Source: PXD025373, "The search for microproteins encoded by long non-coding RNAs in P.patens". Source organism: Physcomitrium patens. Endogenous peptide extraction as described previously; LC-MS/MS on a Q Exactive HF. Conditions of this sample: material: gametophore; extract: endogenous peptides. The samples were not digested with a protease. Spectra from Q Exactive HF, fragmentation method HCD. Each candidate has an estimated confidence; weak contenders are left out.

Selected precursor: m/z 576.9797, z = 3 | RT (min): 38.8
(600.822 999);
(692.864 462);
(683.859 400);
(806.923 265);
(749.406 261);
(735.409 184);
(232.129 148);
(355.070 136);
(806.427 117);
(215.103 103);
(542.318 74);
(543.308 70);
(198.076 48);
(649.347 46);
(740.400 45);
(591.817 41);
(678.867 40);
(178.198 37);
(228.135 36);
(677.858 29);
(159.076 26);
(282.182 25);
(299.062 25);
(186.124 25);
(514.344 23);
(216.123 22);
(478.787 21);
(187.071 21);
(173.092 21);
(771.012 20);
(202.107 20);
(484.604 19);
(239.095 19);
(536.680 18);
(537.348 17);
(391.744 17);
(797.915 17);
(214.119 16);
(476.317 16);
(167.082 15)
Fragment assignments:
mz,ion
232.129,y2
478.787,b9++
543.308,b10++
600.822,b11++
649.347,b12++
692.864,b13++
749.406,b14++
806.427,b15++
214.119,y2-H2O
215.103,y2-NH3
806.923,y15-NH3++
591.817,b11-H2O++
683.859,b13-H2O++
740.400,b14-H2O++
797.915,b15-NH3++
159.076,SA internal
228.135,LN internal
Possible sequences:
- VRSRLSASVEDPSLNV	0.90
Calculated monoisotopic mass: 1727.9166 Da
Error: +0.4 ppm
Bond coverage: 7 of 15
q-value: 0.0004